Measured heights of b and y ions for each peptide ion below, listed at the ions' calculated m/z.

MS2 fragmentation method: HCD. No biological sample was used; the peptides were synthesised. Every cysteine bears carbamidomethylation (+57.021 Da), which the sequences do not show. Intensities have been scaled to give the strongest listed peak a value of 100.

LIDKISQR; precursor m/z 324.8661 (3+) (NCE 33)
175.12 39 y1
227.18 1 b2
303.18 9 y2
316.20 10 y5^2
373.71 9 y6^2
390.21 97 y3
430.25 1 y7^2
470.30 3 b4
503.29 100 y4
631.39 32 y5
746.42 35 y6

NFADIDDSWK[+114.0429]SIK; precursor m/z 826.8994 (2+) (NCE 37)
147.11 34 y1
260.20 8 y2
262.12 100 b2
333.16 44 b3
347.23 42 y3
448.18 31 b4
589.37 58 y4
775.45 24 y5
862.48 43 y6
977.51 31 y7
1092.53 54 y8
1205.62 20 y9
1320.64 30 y10
1391.68 29 y11

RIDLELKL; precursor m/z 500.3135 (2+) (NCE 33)
132.10 3 y1
260.20 24 y2
270.19 1 b2
373.28 5 y3
385.22 18 b3
498.30 14 b4
627.35 100 b5
740.43 57 b6
868.53 5 b7

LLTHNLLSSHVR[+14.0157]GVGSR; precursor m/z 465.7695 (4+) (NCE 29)
175.12 3 y1
227.18 9 b2
290.17 3 b5^2
294.51 3 y8^3
323.52 1 y9^3
346.71 2 b6^2
352.53 4 y10^3
372.73 5 y7^2
441.26 8 y8^2
475.26 3 y5
484.77 19 y9^2
511.62 40 y14^3
528.29 100 y10^2
545.30 63 y15^3
579.32 12 b5
583.00 20 y16^3
584.83 38 y11^2
641.37 21 y12^2
692.41 14 b6
693.40 4 b12^2
698.39 61 y13^2
766.92 4 y14^2
817.45 1 y15^2

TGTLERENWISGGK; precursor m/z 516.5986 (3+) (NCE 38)
131.08 27 y3^2
147.11 29 y1
159.08 33 b2
204.13 34 y2
260.12 9 b3
261.16 42 y3
348.19 100 y4
451.22 3 b8^2
461.27 25 y5
523.77 9 y9^2
588.29 23 y10^2
644.84 26 y11^2
647.35 6 y6
658.35 6 b6
695.36 15 y12^2
723.87 20 y13^2
761.39 3 y7
787.39 1 b7
890.44 2 y8
901.44 15 b8
1087.52 3 b9
1175.58 2 y10

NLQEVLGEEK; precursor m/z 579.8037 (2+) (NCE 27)
147.11 5 y1
228.13 53 b2
276.16 13 y2
337.69 1 y6^2
356.19 24 b3
405.20 4 y3
462.22 45 y4
466.24 17 y8^2
485.24 13 b4
522.78 12 y9^2
575.30 37 y5
584.30 7 b5
674.37 30 y6
697.39 2 b6
803.41 71 y7
931.47 100 y8
1044.56 2 y9

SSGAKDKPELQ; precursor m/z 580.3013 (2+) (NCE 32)
147.08 100 y1
175.07 18 b2
232.09 14 b3
260.16 35 y2
303.13 10 b4
450.72 8 b9^2
486.26 19 y4
493.27 75 y9^2
507.27 28 b10^2
536.79 21 y10^2
546.25 12 b6
614.35 6 y5
674.35 21 b7
729.38 20 y6
857.47 18 y7
900.44 28 b9
985.53 19 y9
1013.53 29 b10

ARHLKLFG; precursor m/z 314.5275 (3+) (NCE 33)
183.11 27 b3^2
223.11 20 y2
228.15 88 b2
303.70 22 b5^2
360.24 25 b6^2
365.20 100 b3
464.29 6 y4
478.29 59 b4
606.38 39 b5

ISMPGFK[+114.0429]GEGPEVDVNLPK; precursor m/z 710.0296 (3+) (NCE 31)
147.11 3 y1
201.12 19 b2
244.17 35 y2
357.25 5 y3
429.22 3 b4
471.29 6 y4
486.24 1 b5
505.78 13 y9^2
534.29 2 y10^2
570.36 9 y5
633.31 2 b6
685.39 14 y6
748.39 6 y13^2
784.46 11 y7
821.93 4 y14^2
850.44 3 y15^2
898.96 100 y16^2
913.50 6 y8
964.48 8 y17^2
1008.00 3 y18^2
1010.55 7 y9
1067.57 11 y10
1196.62 2 y11
1253.64 9 y12

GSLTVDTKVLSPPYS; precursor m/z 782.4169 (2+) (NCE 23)
258.14 1 b3
359.19 7 b4
366.17 8 y3
458.26 4 b5
463.22 100 y4
550.25 22 y5
573.29 2 b6
599.84 3 b12^2
648.36 4 b13^2
663.33 1 y6
674.34 3 b7
729.90 4 b14^2
762.40 2 y7
802.43 2 b8
890.50 2 y8
901.50 4 b9
991.55 3 y9
1014.58 16 b10
1101.61 40 b11
1106.57 12 y10
1198.67 2 b12
1205.64 5 y11
1306.69 2 y12

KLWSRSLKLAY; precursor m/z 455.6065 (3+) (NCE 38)
182.08 100 y1
242.19 8 b2
253.12 35 y2
379.72 7 b6^2
428.27 4 b3
436.26 22 b7^2
469.28 3 y8^2
494.30 2 y4
500.31 7 b8^2
556.85 4 b9^2
562.32 11 y9^2
592.37 3 b10^2
618.86 9 y10^2
758.43 44 b6
871.51 49 b7
937.55 6 y8
999.61 3 b8
1123.63 2 y9

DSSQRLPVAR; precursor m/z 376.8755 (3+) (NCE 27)
175.12 14 y1
203.07 10 b2
221.64 10 y4^2
246.16 10 y2
287.63 3 b5^2
345.22 12 y3
356.23 8 y6^2
392.70 1 b7^2
420.26 21 y7^2
442.28 52 y4
463.78 100 y8^2
507.30 22 y9^2
555.36 4 y5
574.26 11 b5
687.34 3 b6